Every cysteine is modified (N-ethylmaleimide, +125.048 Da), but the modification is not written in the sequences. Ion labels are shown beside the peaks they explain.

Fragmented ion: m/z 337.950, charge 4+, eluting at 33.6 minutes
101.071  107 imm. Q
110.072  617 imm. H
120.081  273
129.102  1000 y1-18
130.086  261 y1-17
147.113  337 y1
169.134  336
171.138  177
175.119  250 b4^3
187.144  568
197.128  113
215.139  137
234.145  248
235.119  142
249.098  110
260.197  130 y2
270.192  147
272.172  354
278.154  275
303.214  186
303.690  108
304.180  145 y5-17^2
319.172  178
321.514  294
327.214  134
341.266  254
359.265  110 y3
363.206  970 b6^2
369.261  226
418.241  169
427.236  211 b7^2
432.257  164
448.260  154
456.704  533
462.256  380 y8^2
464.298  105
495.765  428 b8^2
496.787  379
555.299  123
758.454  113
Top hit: RRLPSDQHVIK
Match confidence: 0.99
Mods: none
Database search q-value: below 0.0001
Source protein: Dynactin subunit 1 (DCTN1-p150, P13496)
Protein positions: 832-842
Taxon: Drosophila melanogaster
Precursor neutral mass: 1347.771 Da

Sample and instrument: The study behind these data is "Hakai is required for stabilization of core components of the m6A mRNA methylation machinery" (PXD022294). Sample from Drosophila melanogaster. Conditions of this sample: strain: S2R+; material: cells; genotype: control knockdown (lacZ dsRNA). The enzyme used for digestion was trypsin. Mass spectrometer Q Exactive Plus, fragmentation HCD.